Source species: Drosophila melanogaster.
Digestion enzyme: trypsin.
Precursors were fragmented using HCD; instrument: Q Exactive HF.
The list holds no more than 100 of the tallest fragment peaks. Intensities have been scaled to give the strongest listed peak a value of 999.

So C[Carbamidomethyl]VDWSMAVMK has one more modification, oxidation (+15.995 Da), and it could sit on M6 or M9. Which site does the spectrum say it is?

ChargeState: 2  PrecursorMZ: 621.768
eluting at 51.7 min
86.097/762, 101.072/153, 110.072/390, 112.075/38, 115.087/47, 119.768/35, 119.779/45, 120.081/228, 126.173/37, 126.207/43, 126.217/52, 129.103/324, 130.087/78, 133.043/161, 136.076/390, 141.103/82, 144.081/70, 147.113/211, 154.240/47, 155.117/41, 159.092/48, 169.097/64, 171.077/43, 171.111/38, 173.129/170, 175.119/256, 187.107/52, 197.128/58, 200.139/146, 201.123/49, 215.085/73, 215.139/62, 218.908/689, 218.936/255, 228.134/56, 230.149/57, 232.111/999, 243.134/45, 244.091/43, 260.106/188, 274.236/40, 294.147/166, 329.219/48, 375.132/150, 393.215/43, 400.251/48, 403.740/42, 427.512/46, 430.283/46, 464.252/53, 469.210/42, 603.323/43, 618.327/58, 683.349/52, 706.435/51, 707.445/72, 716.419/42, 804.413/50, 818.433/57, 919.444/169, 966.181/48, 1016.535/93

The evidence from y2+ at 294.147, y3+ at 393.215 and y4+ at 464.252 fits M9 and not M6. Site = M9; peptide = C[Carbamidomethyl]VDWSMAVM[Oxidation]K.

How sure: almost certain, 99%
Peak annotations: y1+ 147.113; y2+ 294.147; y3+ 393.215; y4+ 464.252; b2+ 260.106; b3+ 375.132; y1-H2O+ 129.103; y1-NH3+ 130.087; y2-CH4SO+ 230.149; y3-CH4SO+ 329.219; y6-CH4SO+ 618.327; a1+ 133.043; a2+ 232.111; imm. W 159.092